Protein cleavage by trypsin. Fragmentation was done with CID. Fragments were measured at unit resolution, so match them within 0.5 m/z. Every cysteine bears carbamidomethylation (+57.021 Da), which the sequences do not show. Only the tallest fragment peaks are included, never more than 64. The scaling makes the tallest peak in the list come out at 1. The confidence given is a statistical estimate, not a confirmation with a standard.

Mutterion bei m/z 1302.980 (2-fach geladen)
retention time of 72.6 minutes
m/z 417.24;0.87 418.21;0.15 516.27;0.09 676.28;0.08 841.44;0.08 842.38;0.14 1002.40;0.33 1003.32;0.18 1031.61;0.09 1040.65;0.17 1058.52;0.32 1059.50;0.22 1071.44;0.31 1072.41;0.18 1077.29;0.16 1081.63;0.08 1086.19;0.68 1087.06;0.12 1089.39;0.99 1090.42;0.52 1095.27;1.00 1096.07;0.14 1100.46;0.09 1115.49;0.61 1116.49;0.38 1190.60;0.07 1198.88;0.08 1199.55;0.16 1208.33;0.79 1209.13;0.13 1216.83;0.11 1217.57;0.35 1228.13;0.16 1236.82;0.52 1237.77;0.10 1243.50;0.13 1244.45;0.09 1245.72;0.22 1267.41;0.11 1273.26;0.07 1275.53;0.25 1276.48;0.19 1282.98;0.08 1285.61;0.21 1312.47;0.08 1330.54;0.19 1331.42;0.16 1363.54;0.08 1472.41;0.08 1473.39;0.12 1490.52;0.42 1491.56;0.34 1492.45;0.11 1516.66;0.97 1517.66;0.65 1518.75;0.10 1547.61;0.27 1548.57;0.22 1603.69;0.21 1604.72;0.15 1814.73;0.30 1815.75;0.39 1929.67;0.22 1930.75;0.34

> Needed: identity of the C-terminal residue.
Aspartate, written D.

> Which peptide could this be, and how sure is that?
GDGWHCECSPGSCGPGLDCVPEGD - 0.99

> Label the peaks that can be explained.
417.24	y4
418.21	y4 iso1
516.27	y5
676.28	y6
842.38	b7
1002.40	b8
1003.32	b8 iso1
1058.52	y10
1059.50	y10 iso1
1071.44	b9-H2O
1072.41	b9-H2O iso1
1089.39	b9
1090.42	b9 iso1
1095.27	y20++ or b20++
1115.49	y11
1116.49	y11 iso1
1243.50	b11
1244.45	b11 iso1
1275.53	y12
1276.48	y12 iso1
1312.47	b12-H2O
1330.54	b12
1331.42	b12 iso1
1472.41	b13-H2O
1490.52	b13
1491.56	b13 iso1
1516.66	y15
1517.66	y15 iso1
1547.61	b14
1548.57	b14 iso1
1603.69	y16
1604.72	y16 iso1
1814.73	b17
1815.75	b17 iso1
1929.67	b18